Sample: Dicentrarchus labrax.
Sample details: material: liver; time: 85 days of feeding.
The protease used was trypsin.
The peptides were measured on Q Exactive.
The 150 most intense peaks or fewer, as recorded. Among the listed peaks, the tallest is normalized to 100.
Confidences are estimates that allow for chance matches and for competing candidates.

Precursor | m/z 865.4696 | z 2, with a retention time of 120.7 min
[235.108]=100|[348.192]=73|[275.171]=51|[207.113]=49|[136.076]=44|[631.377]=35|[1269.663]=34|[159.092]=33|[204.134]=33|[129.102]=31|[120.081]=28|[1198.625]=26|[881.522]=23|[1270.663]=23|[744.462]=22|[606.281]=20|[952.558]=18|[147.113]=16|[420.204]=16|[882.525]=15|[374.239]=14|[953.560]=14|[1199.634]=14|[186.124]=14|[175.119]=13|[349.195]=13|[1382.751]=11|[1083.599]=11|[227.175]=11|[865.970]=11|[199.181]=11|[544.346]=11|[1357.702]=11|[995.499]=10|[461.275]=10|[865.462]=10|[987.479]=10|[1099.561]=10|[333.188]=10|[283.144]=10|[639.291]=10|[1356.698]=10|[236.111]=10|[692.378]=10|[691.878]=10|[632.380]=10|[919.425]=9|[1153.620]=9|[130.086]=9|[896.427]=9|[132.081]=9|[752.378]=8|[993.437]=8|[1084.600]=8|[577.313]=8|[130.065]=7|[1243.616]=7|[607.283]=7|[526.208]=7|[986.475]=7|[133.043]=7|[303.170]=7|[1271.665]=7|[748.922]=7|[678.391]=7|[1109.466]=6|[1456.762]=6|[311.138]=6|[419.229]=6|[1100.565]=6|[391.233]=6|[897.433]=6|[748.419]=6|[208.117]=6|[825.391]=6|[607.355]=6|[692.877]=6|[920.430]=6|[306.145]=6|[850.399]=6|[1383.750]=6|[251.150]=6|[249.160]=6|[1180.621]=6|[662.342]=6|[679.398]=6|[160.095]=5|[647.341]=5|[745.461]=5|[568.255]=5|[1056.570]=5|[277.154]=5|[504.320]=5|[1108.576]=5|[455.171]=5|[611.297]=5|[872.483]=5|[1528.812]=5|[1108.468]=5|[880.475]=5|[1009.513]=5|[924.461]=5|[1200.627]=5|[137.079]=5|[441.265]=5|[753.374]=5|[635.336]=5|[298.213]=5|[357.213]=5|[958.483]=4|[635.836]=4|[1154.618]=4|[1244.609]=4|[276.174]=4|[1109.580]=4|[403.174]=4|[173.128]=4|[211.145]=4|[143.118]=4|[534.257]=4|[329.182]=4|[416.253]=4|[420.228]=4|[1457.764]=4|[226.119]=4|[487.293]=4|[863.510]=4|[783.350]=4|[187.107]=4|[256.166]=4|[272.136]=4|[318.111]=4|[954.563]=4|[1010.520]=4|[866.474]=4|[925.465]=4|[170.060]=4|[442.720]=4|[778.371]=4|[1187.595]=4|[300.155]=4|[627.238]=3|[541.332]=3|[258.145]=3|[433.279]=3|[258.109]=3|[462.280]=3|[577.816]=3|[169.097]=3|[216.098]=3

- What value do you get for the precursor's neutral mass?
  Computed: 1728.925 Da. Method: (m/z − 1.00728) × 2.

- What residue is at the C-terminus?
  It is lysine (K).

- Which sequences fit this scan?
  AYLLADMAHISGLVAGK
Probability: 99%

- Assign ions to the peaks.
  129.10 y1-H2O
130.09 y1-NH3
136.08 immonium Y
137.08 immonium Y 13C
147.11 y1
186.12 y2-H2O
187.11 y2-NH3
199.18 internal LL-CO
204.13 y2
207.11 a2
208.12 a2 13C
227.18 internal LL
235.11 b2
236.11 b2 13C
249.16 internal YL-CO
251.15 internal HI
258.15 y3-NH3
275.17 y3
276.17 y3 13C
277.15 internal YL
298.21 internal LLA
300.16 internal LAD
318.11 internal ADM
348.19 b3
349.20 b3 13C
357.21 y4-NH3
374.24 y4
433.28 a4
441.27 y9(2+)
455.17 internal DMAH
461.28 b4
462.28 b4 13C
544.35 y6
631.38 y7
632.38 y7 13C
635.34 y13(2+)
635.84 y13(2+) 13C
647.34 b6
691.88 y14(2+)
692.38 y14(2+) 13C
692.88 y14(2+) 13C2
744.46 y8
745.46 y8 13C
748.42 y15(2+)
748.92 y15(2+) 13C
863.51 y9-H2O
881.52 y9
882.53 y9 13C
952.56 y10
953.56 y10 13C
954.56 y10 13C2
958.48 a9
986.48 b9
1083.60 y11
1084.60 y11 13C
1099.56 b10
1100.57 b10 13C
1180.62 y12-H2O
1198.63 y12
1199.63 y12 13C
1200.63 y12 13C2
1243.62 b12
1244.61 b12 13C
1269.66 y13
1270.66 y13 13C
1271.67 y13 13C2
1356.70 b13
1357.70 b13 13C
1382.75 y14
1383.75 y14 13C

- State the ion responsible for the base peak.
  The signal at m/z 235.108 corresponds to b2, namely the first 2 residues (AY), charge 1+.